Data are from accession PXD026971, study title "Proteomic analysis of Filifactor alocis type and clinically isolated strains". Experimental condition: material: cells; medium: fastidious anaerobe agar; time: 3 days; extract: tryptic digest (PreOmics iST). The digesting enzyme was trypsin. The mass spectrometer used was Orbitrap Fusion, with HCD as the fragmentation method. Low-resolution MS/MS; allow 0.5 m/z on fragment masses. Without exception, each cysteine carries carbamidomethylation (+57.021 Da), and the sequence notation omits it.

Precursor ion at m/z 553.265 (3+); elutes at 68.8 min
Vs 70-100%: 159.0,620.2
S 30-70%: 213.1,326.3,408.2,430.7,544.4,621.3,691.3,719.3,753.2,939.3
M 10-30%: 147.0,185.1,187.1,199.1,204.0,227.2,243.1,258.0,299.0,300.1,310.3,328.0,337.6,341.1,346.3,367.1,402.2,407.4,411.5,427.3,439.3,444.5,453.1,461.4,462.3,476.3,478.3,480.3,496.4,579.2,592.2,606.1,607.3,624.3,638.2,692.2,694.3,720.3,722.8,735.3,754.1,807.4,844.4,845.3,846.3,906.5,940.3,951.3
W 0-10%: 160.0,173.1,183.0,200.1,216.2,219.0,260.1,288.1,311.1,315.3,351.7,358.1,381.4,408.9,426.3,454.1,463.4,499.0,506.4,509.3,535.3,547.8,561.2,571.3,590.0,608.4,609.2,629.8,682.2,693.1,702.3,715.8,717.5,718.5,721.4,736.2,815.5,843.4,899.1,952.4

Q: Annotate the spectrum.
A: 147.0 [y1], 159.0 [imm W], 453.1 [b7^2], 592.2 [a5], 620.2 [b5 or y9^2], 624.3 [y4], 719.3 [b6], 720.3 [b6 isotope], 753.2 [y5], 754.1 [y5 isotope], 939.3 [y6], 940.3 [y6 isotope]

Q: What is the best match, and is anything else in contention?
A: FRDSNVWEQWYK (99%)

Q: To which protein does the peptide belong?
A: N-acetyl-gamma-glutamyl-phosphate reductase (argC, D6GTX7), residues 107 to 118.